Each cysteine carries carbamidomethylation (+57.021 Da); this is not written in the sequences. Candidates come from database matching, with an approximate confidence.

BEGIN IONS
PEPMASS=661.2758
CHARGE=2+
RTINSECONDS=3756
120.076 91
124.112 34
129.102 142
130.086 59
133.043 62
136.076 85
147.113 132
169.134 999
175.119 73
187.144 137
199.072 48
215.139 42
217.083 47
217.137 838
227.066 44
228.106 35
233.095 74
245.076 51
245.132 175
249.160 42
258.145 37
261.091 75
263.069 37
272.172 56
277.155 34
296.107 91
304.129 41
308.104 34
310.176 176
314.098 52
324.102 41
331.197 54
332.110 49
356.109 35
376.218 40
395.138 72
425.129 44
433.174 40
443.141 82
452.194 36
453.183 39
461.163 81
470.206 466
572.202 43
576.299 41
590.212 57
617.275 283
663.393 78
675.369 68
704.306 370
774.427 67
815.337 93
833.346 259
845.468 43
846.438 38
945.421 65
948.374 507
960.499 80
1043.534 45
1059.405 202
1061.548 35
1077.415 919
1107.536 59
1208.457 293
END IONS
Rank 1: LMEDESFCYK
Assignment confidence: near certain, 99%
Could also be: nothing close
Mods: only the fixed ones; Chemical formula: C57H84N12O20S2; Monoisotopic mass: 1320.5366 Da; Intensity explained: 68%; Cleavages seen: 9 of 9; Source protein: PPIase cyclophilin-type domain-containing protein (g.31819, A0A1B6GAN2); Residues: 202-211; Measured neutral mass: 1320.537 Da; Order taken from the database: none
Fragment annotation:
- y1+, 147.113
- y2+, 310.176
- y3+, 470.206
- y4+, 617.275
- y5+, 704.306
- y6+, 833.346
- y7+, 948.374
- y8+, 1077.415
- y9+, 1208.457
- b2+, 245.132
- y1-H2O+, 129.102
- y1-NH3+, 130.086
- y3-H2O+, 452.194
- y3-NH3+, 453.183
- y6-H2O+, 815.337
- y8-H2O+, 1059.405
- a2+, 217.137
- int(ES-H2O), 199.072
- int(ES), 217.083
- int(ED-H2O), 227.066
- int(ME-CO), 233.095
- int(ED), 245.076
- int(ME), 261.091
- int(CY-CO), 296.107
- int(FC), 308.104
- int(DES-H2O), 314.098
- int(CY), 324.102
- int(DES), 332.110
- int(SFC), 395.138
- imm. C(cam), 133.043
- imm. Y, 136.076
Probably mixed in: TLM[Oxidation]DAVVEATQK (2+, m/z 661.34): b2+ 215.139, y3+ 376.218, y5+ 576.299, y6+ 675.369, y8+ 845.468, y9+ 960.499, y10+ 1107.536

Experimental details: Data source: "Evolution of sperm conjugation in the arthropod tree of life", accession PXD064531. Recorded for this sample: organism: Cuerna striata; material: spermatostyles (pooled from several males); extract: SDS-PAGE gel slice, in-gel tryptic digest; fraction: gel slice 3. Protease used: trypsin. Data were collected on Orbitrap Fusion Lumos.